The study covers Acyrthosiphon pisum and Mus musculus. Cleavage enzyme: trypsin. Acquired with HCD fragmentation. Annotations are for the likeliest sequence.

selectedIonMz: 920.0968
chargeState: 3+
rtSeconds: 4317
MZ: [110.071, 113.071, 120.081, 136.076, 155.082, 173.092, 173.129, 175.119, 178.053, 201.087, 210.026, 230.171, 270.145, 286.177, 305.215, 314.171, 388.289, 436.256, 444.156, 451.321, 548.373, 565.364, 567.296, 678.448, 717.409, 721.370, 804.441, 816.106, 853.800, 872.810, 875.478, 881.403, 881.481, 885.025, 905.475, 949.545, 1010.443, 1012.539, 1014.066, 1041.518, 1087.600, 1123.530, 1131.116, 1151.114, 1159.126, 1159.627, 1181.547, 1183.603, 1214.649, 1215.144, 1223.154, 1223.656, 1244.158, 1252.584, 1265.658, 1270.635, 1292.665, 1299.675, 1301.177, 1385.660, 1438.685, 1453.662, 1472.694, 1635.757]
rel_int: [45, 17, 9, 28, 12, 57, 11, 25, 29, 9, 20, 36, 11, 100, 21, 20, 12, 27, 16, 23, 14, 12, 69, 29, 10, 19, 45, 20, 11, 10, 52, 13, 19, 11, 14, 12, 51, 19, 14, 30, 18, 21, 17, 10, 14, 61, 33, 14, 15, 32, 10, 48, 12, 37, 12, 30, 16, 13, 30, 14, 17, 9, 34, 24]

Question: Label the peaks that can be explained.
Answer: y1 175.119, y6 717.409, y7 804.441, y8 875.478, y9 1012.539, y11 1183.603, y12 1270.635, y13 1385.660, y14 1472.694, y15 1635.757, b1 436.256, b2 567.296, b4 721.370, b5 881.403, b6 1010.443, b7 1123.530, int. PGC(+57.02)E 444.156, Imm-H 110.071, Imm-Y 136.076, tag ion 305.215

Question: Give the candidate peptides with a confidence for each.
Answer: (+304.21)-MMPGC(+57.02)EIYSDSGNHASMIQGIR (0.99)

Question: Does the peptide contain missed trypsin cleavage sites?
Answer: None present.